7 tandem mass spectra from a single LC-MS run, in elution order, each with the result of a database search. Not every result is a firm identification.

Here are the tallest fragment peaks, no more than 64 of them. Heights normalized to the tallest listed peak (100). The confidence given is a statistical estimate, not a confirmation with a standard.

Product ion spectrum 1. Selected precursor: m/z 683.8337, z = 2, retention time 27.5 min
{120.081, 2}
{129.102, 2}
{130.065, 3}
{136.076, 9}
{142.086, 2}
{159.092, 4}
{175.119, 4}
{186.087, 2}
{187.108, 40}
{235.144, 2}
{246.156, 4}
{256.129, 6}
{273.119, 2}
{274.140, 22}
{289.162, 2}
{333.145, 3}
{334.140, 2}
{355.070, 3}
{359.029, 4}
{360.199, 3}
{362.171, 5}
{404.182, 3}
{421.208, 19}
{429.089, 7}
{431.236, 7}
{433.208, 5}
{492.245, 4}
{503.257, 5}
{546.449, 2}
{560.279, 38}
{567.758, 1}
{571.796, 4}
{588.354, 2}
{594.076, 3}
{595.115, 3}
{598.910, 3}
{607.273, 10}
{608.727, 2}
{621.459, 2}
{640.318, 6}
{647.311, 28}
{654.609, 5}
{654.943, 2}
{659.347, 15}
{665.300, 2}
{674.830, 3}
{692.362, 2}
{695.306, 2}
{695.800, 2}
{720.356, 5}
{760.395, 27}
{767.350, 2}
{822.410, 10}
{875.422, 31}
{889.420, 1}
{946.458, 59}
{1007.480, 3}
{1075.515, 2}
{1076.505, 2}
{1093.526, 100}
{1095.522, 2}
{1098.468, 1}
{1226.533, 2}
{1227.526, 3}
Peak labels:
y1	175.119
y2	289.162
y3	360.199
y4	431.236
y5	560.279
y6	647.311
y7	760.395
y8	875.422
y9	946.458
y10	1093.526
y11 2+	640.318
b2	274.140
b3	421.208
b4	492.245
b5	607.273
b6	720.356
y10-H2O	1075.515
y10-NH3	1076.505
b2-H2O	256.129
b3-NH3	404.182
a6	692.362
precursor-H2O 2+	674.830
internal AN	186.087
internal FAD	334.140
imm. F	120.081
Suggested sequence: SK[+58.0055]FADLSEAANR (prob. 75%); alternatively something unlisted (prob. 25%)

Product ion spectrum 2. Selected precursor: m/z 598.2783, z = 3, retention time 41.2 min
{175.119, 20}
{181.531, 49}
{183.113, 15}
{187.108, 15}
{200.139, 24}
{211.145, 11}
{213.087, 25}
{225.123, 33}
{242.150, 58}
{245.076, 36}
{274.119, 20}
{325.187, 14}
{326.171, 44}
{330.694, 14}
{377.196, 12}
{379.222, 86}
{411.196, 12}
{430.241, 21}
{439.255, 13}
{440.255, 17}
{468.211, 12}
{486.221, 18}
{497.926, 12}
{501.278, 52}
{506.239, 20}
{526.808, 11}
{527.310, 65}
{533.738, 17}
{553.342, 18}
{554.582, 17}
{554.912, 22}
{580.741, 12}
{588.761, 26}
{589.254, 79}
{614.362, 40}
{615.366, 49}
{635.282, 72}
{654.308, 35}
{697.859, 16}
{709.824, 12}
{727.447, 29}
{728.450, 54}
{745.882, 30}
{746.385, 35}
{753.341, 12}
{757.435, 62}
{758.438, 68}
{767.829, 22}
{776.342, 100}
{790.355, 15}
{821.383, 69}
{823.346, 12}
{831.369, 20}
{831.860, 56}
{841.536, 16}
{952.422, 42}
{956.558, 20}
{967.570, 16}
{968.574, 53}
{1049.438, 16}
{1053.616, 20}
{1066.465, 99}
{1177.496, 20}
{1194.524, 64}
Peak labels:
y1	175.119
y3	377.196
y4	506.239
y5	635.282
y6	821.383
y6 2+	411.196
y7	952.422
y8	1066.465
y8 2+	533.738
y9	1194.524
y10 2+	654.308
y12 2+	776.342
b2	242.150
b4	486.221
y8-NH3	1049.438
y9-NH3	1177.496
y9-H2O 2+	588.761
y9-NH3 2+	589.254
y11-H2O 2+	709.824
y12-NH3 2+	767.829
y13-H2O 2+	831.369
y13-NH3 2+	831.860
b2-NH3	225.123
b4-H2O	468.211
internal DE	245.076
Suggested sequence: LQDEIQNMK[+58.0055]EEMAR (prob. 75%); alternatively something unlisted (prob. 25%)

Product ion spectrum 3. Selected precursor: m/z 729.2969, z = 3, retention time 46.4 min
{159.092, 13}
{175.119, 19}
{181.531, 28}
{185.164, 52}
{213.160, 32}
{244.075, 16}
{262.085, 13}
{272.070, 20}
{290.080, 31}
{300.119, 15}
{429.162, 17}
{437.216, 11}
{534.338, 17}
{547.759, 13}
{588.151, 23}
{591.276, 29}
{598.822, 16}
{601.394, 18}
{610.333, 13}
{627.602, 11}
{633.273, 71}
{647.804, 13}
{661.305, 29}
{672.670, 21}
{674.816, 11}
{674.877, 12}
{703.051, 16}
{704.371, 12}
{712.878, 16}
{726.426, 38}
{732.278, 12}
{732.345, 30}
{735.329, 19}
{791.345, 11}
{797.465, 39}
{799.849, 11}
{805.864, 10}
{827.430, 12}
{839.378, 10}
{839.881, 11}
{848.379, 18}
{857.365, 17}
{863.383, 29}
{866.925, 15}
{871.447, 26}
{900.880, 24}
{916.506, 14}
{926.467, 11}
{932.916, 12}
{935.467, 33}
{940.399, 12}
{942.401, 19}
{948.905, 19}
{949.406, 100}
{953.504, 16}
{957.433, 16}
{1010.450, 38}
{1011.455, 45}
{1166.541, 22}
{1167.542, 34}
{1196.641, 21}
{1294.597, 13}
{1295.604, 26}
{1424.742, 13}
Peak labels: -
Suggested sequence: not identified

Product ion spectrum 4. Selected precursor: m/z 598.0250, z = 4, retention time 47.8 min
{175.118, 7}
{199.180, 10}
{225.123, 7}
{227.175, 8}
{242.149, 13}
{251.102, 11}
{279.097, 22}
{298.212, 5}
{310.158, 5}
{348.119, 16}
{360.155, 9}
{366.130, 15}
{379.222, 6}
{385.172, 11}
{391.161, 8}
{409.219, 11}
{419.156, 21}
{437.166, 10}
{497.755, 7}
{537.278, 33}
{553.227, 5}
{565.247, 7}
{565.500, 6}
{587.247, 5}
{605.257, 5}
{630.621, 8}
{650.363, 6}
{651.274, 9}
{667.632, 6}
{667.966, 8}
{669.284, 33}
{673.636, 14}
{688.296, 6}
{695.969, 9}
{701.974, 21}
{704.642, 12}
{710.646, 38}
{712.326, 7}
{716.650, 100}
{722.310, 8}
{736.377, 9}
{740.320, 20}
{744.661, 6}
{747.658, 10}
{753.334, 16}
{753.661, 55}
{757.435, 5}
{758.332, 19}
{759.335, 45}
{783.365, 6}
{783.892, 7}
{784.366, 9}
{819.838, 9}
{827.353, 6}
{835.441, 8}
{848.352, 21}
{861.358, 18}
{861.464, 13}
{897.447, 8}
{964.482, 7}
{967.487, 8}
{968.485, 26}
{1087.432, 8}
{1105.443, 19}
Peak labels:
y1	175.118
y3	409.219
y4	537.278
y5	650.363
y8 2+	497.755
y12 2+	759.335
y15 3+	630.621
y16 3+	673.636
y17 3+	716.650
b2	242.149
b13 2+	819.838
b2-NH3	225.123
b14-H2O 2+	861.358
Suggested sequence: LQEEMLQREEAENTLQSFR with a calcium ion in place of two protons (+37.947 Da); the site is not settled (prob. 90%)
From protein: Vimentin (VIM, P08670)
Organism: Homo sapiens

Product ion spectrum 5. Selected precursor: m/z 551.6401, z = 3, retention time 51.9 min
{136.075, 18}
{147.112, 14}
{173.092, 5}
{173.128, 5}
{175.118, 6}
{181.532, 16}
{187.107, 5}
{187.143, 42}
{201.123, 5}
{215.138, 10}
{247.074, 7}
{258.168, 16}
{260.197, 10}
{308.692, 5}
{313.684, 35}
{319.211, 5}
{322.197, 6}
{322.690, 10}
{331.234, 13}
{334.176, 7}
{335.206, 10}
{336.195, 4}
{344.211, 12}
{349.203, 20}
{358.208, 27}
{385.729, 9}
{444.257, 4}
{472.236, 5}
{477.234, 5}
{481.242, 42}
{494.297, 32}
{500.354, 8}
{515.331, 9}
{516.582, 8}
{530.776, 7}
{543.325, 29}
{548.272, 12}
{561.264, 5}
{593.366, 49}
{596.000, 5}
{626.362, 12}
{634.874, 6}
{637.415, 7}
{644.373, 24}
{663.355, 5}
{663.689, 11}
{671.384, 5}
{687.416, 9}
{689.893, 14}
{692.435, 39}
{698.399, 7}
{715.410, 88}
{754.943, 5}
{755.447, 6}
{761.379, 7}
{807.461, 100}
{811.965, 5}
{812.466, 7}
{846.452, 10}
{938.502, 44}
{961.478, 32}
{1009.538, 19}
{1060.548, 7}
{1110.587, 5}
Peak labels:
y1	147.112
y2	260.197
y3	331.234
y4	494.297
y5	593.366
y6	692.435
y7	807.461
y8	938.502
y9	1009.538
y10	1110.587
b3	444.257
b4	543.325
b5	644.373
b5 2+	322.690
b6	715.410
b6 2+	358.208
b7	846.452
b8	961.478
b8 2+	481.242
b9	1060.548
b9 2+	530.776
b5-H2O	626.362
b5-H2O 2+	313.684
b6-H2O 2+	349.203
b8-H2O 2+	472.236
a4	515.331
a6	687.416
internal TA	173.092
internal TV-CO	173.128
internal TV	201.123
internal MD	247.074
internal VYA	334.176
internal DVVY	477.234
imm. Y	136.075
Suggested sequence: RK[+58.0055]TVTAMDVVYALK (prob. 70%); alternatively something unlisted (prob. 30%)

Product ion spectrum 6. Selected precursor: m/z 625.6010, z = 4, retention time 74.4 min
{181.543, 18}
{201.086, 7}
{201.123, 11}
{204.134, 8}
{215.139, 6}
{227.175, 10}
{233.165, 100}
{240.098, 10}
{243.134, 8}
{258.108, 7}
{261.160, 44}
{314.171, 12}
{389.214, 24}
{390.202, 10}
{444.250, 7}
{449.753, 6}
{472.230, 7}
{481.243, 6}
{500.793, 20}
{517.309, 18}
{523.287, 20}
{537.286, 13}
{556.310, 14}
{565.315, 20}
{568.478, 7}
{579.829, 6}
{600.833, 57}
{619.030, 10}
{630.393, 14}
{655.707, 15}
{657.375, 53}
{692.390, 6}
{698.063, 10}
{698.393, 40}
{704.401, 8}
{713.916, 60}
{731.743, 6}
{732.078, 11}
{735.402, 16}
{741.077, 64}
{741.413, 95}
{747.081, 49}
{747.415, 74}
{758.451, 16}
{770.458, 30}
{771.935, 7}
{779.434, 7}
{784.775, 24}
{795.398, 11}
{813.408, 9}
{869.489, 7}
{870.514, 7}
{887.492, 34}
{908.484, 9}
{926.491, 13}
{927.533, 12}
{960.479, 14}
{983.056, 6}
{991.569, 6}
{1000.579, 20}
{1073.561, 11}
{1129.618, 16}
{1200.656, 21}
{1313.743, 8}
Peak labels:
y2	204.134
y4	389.214
y5	517.309
y6	630.393
y7	758.451
y8	887.492
y8 2+	444.250
y9	1000.579
y9 2+	500.793
y10	1129.618
y10 2+	565.315
y11	1200.656
y11 2+	600.833
y12	1313.743
y12 2+	657.375
y13 2+	713.916
y14 2+	770.458
y15 2+	870.514
y16 2+	927.533
y17 2+	991.569
y19 3+	747.081
y20 3+	784.775
b2	261.160
b3	390.202
b7	960.479
b8	1073.561
b8 2+	537.286
b17 3+	704.401
y8-H2O	869.489
y10-H2O 2+	556.310
b7-NH3 2+	472.230
b15-H2O 2+	926.491
a2	233.165
internal AE	201.086
internal LE-CO	215.139
internal IL	227.175
internal EQ-H2O	240.098
internal LE	243.134
internal EQ	258.108
internal LAE	314.171
y19 3+ isotope	747.415
Suggested sequence: FLEQQNK[+72.0211]ILLAELEQLKGQGK (prob. 75%); alternatively something unlisted (prob. 25%)

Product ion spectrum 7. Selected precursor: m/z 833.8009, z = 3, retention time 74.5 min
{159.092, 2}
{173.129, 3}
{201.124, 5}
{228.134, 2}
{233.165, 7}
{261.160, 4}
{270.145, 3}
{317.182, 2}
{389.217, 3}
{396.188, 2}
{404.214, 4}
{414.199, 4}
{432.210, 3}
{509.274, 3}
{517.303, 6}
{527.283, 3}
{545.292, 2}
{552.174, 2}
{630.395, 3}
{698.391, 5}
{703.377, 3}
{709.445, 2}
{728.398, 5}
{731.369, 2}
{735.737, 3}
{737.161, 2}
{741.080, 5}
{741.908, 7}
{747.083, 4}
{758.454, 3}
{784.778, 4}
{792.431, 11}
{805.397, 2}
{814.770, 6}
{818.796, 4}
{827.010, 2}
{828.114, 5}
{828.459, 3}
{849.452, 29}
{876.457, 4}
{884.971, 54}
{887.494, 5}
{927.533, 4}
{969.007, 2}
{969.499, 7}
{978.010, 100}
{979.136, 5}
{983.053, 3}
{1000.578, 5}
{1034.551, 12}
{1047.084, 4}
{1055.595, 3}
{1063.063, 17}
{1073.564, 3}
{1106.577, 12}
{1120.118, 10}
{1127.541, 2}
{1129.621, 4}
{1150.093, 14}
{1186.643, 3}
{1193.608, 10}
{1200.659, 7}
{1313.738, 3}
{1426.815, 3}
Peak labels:
y4	389.217
y5	517.303
y6	630.395
y7	758.454
y8	887.494
y9	1000.578
y10	1129.621
y11	1200.659
y12	1313.738
y13	1426.815
y16 2+	927.533
y18 2+	1055.595
y19 2+	1120.118
y19 3+	747.083
y20 3+	784.778
b2	261.160
b8	1073.564
b9	1186.643
b17-H2O 2+	1047.084
a2	233.165
precursor-NH3 3+	828.114
Suggested sequence: FLEQQNK[+72.0211]ILLAELEQLKGQGK (prob. 70%); alternatively something unlisted (prob. 30%)

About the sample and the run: Material from Homo sapiens was analysed. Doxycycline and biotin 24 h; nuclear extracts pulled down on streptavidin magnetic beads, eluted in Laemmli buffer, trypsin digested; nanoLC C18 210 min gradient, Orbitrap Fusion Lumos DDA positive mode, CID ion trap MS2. Experimental condition: strain: JVM2; material: nuclear protein extract; genotype: BioID2 only (control); treatment: doxycycline 0.1 ug/mL and biotin 50 uM; time: 24 h; extract: streptavidin pull-down of biotinylated proteins. enzyme=trypsin. Instrument: Orbitrap Fusion Lumos; fragmentation: HCD.